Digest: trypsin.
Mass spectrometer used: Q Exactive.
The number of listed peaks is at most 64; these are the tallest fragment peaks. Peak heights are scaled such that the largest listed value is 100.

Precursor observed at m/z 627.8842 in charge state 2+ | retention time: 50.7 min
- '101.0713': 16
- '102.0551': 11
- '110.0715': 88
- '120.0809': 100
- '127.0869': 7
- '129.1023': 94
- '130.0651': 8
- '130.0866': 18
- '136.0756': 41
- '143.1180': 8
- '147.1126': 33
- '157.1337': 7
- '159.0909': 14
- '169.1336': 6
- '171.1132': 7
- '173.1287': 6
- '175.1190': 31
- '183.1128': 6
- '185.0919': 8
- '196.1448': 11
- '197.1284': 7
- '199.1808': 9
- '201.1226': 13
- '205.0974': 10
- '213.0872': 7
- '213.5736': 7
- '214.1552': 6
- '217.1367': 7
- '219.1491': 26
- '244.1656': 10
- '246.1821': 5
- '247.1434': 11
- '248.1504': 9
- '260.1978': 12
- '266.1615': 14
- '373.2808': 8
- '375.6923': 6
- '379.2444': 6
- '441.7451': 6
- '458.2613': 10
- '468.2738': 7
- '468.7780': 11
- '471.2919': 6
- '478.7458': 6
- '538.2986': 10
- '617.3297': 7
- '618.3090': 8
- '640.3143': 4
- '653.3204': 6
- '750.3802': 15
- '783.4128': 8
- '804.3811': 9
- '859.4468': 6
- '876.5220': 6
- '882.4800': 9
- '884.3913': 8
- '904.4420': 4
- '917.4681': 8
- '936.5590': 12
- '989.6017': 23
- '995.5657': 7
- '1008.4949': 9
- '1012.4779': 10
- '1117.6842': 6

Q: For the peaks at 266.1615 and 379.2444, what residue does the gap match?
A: A difference of 113.0829 is observed; it matches leucine or isoleucine (L/I), residue mass 113.0841.

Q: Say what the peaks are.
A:
ion	m/z
y1	147.11
y2	260.20
y3	373.28
y8	876.52
y9	989.60
b2	266.16
b3	379.24
b7	783.41
b8	882.48
b8(2+)	441.75
b9	995.57
y1-H2O	129.10
y1-NH3	130.09
b2-H2O	248.15
imm. E	102.06
imm. H	110.07
imm. F	120.08

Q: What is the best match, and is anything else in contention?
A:
#1 HKLEGFAVLLK [0.99]

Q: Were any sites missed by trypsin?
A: 1, after K2.

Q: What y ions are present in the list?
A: y1, y2, y3, y8 and y9.

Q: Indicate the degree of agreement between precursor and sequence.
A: Error in ppm: +3.4 (calculated m/z 627.8821).

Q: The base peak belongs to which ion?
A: The peak at m/z 120.0809 comes from imm. F, that is, the immonium ion of phenylalanine.